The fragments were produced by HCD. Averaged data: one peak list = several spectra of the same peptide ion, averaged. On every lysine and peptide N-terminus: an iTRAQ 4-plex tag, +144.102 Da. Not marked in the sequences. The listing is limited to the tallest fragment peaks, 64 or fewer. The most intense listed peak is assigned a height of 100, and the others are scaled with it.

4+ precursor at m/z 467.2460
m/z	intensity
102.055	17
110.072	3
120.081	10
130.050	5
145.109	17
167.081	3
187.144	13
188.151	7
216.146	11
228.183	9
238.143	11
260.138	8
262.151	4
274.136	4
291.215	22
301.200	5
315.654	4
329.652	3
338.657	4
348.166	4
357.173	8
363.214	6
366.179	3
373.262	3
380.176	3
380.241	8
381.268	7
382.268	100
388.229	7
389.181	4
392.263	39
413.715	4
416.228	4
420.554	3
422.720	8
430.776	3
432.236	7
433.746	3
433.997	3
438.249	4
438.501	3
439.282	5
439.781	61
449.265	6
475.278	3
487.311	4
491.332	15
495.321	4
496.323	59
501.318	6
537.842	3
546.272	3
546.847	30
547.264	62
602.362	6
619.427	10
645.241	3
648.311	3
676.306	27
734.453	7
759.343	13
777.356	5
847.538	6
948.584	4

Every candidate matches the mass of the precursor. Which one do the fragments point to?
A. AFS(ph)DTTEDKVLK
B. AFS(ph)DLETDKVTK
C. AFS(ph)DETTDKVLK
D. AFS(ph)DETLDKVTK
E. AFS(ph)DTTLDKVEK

Chosen: D (AFS(ph)DETLDKVTK). How many b and y ions does each candidate match? 4 for A, 8 for B, 6 for C, 10 for D and 4 for E.

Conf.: almost certain, 99%
Annotated peaks:
102.06 E immonium
120.08 F immonium
145.11 whole tag
188.15 a1
216.15 b1
291.22 y1
363.21 b2
373.26 y4-H2O++
382.27 y4++
388.23 int(DK)
392.26 y2
430.78 y5-H2O++
432.24 b3-H3PO4
439.78 y5++
491.33 y3
496.32 y6++
501.32 int(LDK)
537.84 y7-H2O++
546.85 y7++
547.26 b4-H3PO4
602.36 y8-H2O++
645.24 b4
676.31 b5-H3PO4
777.36 b6-H3PO4